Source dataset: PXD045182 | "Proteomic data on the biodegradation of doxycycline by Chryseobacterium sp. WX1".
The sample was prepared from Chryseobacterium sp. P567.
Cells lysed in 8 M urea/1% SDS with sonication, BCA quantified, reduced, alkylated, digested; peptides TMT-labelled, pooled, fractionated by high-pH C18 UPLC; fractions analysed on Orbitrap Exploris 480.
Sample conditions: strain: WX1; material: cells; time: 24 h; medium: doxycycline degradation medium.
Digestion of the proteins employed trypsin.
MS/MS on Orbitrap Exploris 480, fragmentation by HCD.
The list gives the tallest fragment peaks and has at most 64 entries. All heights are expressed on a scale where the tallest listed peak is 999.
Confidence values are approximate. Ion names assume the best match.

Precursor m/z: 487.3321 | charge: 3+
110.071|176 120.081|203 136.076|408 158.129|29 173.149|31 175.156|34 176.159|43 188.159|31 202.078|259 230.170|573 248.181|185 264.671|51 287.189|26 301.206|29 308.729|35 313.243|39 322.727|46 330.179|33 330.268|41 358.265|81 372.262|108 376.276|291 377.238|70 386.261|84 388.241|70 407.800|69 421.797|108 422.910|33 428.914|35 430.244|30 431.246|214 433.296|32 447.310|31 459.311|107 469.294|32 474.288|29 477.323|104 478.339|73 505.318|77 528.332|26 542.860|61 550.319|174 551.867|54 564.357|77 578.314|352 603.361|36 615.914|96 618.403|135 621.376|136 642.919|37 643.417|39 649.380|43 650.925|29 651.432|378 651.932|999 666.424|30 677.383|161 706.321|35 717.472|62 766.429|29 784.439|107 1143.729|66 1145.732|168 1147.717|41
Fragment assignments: cleaved tag at 230.17; y1 at 376.28; y3 at 618.40; b4^2 at 421.80; b3^2 at 372.26; y1-H2O at 358.27; y2 at 505.32; b5^2 at 478.34; y4 at 717.47; b6^2 at 542.86; b2^2 at 322.73; b1 at 287.19
Rank 1: [TMT6plex]-GK[TMT6plex]VVLEK[TMT6plex] [90%]
Molecular formula: C59[13C]12H125N12[15N]3O16; Calculated mass: 1458.9742 Da; Explained intensity: 22%; Bonds covered: 6 of 6; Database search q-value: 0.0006; Observed mass: 1458.974 Da